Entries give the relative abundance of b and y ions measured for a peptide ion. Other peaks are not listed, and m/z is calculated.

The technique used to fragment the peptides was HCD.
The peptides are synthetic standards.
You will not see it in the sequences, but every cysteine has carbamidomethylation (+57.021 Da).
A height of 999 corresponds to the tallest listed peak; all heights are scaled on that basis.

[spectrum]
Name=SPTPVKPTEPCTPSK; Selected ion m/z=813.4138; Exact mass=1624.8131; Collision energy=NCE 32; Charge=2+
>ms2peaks
147.113/120 y(1)
185.092/250 b(2)
234.145/120 y(2)
286.140/180 b(3)
331.198/879 y(3)
383.193/30 b(4)
432.245/130 y(4)
482.261/150 b(5)
572.787/210 y(10) 2+
610.356/110 b(6)
648.319/40 b(12) 2+
670.848/430 y(12) 2+
689.329/460 y(6)
721.371/160 y(13) 2+
769.898/30 y(14) 2+
818.371/50 y(7)
937.499/190 b(9)
1016.472/999 y(9)
1144.567/210 y(10)
1194.582/60 b(11)
1243.635/50 y(11)
1295.630/190 b(12)
1340.688/250 y(12)
1441.736/40 y(13)

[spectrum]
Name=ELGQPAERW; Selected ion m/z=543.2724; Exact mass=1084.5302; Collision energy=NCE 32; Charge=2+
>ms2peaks
205.097/20 y(1)
243.134/60 b(2)
329.669/90 y(5) 2+
361.198/60 y(2)
428.214/10 b(4)
490.241/40 y(3)
561.278/50 y(4)
658.331/999 y(5)
786.389/30 y(6)
843.411/280 y(7)

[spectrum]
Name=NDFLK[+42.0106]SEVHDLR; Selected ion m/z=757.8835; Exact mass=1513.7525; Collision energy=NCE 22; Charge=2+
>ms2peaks
175.119/440 y(1)
230.077/110 b(2)
288.203/999 y(2)
377.146/509 b(3)
403.230/130 y(3)
490.230/290 b(4)
540.289/460 y(4)
639.357/140 y(5)
643.349/809 y(10) 2+
660.335/120 b(5)
700.862/150 y(11) 2+
768.400/320 y(6)
855.432/879 y(7)
1025.537/609 y(8)
1138.621/190 y(9)
1227.564/859 b(10)
1285.690/120 y(10)
1340.648/110 b(11)